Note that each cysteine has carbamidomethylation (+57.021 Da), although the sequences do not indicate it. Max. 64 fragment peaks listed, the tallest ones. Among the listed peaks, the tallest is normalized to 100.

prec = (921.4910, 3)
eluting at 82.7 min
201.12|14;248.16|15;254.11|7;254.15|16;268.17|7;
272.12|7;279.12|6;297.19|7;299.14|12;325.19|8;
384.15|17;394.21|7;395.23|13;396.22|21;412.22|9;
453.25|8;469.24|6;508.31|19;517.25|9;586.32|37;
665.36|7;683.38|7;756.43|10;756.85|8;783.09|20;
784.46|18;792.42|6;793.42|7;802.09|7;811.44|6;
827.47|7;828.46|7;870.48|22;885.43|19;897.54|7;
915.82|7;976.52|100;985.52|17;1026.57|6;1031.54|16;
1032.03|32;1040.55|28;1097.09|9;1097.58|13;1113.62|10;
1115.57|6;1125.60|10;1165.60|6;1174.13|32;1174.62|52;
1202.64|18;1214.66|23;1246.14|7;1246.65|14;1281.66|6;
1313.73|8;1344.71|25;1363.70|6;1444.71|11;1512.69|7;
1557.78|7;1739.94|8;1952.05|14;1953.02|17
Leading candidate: VTASGPGLQPDGVVVNRPTFFDIFTK - near certain
PTMs: none
Molecular formula: C127H196N32O37
Precursor mass error: +2.6 ppm
Intensity explained: 56%
Residues whose order the peaks leave open: V1-T2, P10-D11, G12-V13, V14-R17, P18-D22, T25-K26
Peak labels: 201.12 -> b2, 248.16 -> y2, 254.15 -> b3-H2O, 268.17 -> internal-PGL, 272.12 -> internal-DGV, 299.14 -> internal-SGPG, 325.19 -> internal-GPGL, 395.23 -> y3, 396.22 -> internal-PGLQ, 508.31 -> y4, 665.36 -> b8-H2O, 683.38 -> b8, 792.42 -> y13²⁺, 793.42 -> b9-H2O, 811.44 -> b9, 870.48 -> y15²⁺, 915.82 -> precursor-NH3³⁺, 976.52 -> y17²⁺, 1031.54 -> y18-H2O²⁺, 1032.03 -> y18-NH3²⁺, 1040.55 -> y18²⁺, 1097.09 -> y19²⁺, 1097.58 -> y9-H2O, 1115.57 -> y9, 1125.60 -> y20²⁺, 1165.60 -> y21-NH3²⁺, 1174.13 -> y21²⁺, 1202.64 -> y22²⁺, 1246.14 -> y23²⁺, 1246.65 -> y23²⁺ isotope, 1281.66 -> y24²⁺, 1739.94 -> y15, 1952.05 -> y17

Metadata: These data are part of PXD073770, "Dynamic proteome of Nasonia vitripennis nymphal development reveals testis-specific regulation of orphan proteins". The sample comes from Nasonia vitripennis. Protease used: trypsin. Measurements were performed with Q Exactive HF as the instrument.